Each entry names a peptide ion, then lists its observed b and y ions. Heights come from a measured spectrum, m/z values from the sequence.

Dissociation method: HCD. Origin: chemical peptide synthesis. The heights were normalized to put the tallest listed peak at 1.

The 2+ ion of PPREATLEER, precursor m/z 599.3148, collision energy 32
175.1190 [0.57][y1] 195.1128 [0.02][b2] 304.1616 [1.00][y2] 351.2139 [0.09][b3] 383.2163 [0.01][b7(2+)] 447.7376 [0.05][b8(2+)] 480.2565 [0.03][b4] 502.2620 [0.33][y8(2+)]
512.2589 [0.06][b9(2+)] 546.2882 [0.02][y4] 550.7884 [0.34][y9(2+)] 551.2936 [0.14][b5] 647.3359 [0.04][y5] 652.3413 [0.03][b6] 718.3730 [0.07][y6] 765.4254 [0.09][b7]
847.4156 [0.18][y7] 894.4680 [0.63][b8] 1003.5167 [0.01][y8] 1023.5106 [0.27][b9]

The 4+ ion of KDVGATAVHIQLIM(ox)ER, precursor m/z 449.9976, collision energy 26
175.1190 [0.16][y1] 244.1292 [0.02][b2] 282.6441 [0.04][y4(2+)] 304.1616 [0.13][y2] 371.7083 [0.91][b8(2+)] 400.2191 [0.16][b4] 440.2378 [0.20][b9(2+)] 451.1969 [1.00][y3]
471.2562 [0.29][b5] 496.7798 [0.16][b10(2+)] 528.2869 [0.24][y8(2+)] 560.8091 [0.76][b11(2+)] 564.2810 [0.24][y4] 577.8212 [0.31][y9(2+)] 613.3397 [0.29][y10(2+)] 617.3511 [0.56][b12(2+)]
663.8635 [0.16][y11(2+)] 677.3651 [0.13][y5] 699.3821 [0.02][y12(2+)] 742.4094 [0.22][b8] 805.4236 [0.11][y6] 918.5077 [0.11][y7]

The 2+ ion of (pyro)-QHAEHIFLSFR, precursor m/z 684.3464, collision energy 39
175.1190 [0.22][y1] 249.0982 [1.00][b2] 320.1353 [0.56][b3] 322.1874 [0.06][y2] 409.2194 [0.14][y3] 449.1779 [0.40][b4] 460.2610 [0.04][y7(2+)] 522.3035 [0.15][y4]
586.2368 [0.33][b5] 669.3719 [0.54][y5] 699.3209 [0.08][b6] 782.4559 [0.38][y6] 846.3893 [0.04][b7] 919.5148 [0.28][y7] 1048.5575 [0.11][y8] 1119.5946 [0.09][y9]

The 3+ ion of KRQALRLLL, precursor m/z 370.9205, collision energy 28
132.1019 [0.82][y1] 207.1346 [0.02][b3(2+)] 245.1860 [0.11][y2] 285.2033 [0.15][b2] 377.2458 [0.69][b6(2+)] 413.2619 [0.02][b3] 433.7878 [0.53][b7(2+)] 484.2990 [0.03][b4]
490.3298 [1.00][b8(2+)] 491.8297 [0.56][y8(2+)] 514.3712 [0.35][y4] 597.3831 [0.05][b5] 627.4552 [0.19][y5] 698.4923 [0.10][y6] 826.5509 [0.03][y7]

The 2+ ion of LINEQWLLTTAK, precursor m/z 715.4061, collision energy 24
147.1128 [0.05][y1] 218.1499 [0.04][y2] 227.1754 [0.34][b2] 319.1976 [0.13][y3] 341.2183 [0.14][b3] 420.2453 [0.26][y4] 470.2609 [0.11][b4] 480.7793 [0.02][y8(2+)]
533.3293 [0.20][y5] 598.3195 [0.10][b5] 602.3220 [0.36][y10(2+)] 646.4134 [0.19][y6] 658.8641 [0.14][y11(2+)] 784.3988 [0.10][b6] 832.4927 [0.43][y7] 897.4828 [0.08][b7]
960.5513 [0.38][y8] 1010.5670 [0.05][b8] 1089.5939 [0.23][y9] 1111.6146 [0.03][b9] 1203.6368 [1.00][y10] 1316.7208 [0.03][y11]